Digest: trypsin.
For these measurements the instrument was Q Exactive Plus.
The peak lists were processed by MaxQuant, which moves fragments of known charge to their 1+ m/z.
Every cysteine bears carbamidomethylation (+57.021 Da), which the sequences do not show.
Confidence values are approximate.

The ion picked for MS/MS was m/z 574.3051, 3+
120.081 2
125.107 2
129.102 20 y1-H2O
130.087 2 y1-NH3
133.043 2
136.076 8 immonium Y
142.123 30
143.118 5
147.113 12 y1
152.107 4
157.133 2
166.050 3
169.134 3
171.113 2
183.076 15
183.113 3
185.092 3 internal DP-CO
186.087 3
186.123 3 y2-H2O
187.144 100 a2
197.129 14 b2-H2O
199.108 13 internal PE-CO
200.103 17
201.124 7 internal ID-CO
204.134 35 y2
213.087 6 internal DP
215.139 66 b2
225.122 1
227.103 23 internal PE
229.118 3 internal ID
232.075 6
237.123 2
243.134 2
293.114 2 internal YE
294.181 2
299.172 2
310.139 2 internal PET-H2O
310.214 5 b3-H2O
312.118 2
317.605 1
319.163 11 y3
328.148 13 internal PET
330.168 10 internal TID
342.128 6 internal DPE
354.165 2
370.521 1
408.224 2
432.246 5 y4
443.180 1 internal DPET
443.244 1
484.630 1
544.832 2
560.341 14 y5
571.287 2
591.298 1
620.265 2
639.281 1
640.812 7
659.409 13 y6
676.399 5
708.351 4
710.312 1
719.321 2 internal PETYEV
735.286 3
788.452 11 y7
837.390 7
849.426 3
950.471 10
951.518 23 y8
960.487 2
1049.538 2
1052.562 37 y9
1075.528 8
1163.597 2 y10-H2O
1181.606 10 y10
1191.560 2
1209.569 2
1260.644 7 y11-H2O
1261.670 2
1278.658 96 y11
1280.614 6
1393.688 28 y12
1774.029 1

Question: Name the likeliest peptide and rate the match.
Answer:
1. ITIDPETYEVKLDGK	secure

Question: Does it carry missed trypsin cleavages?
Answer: Number missed: 1, directly after K11.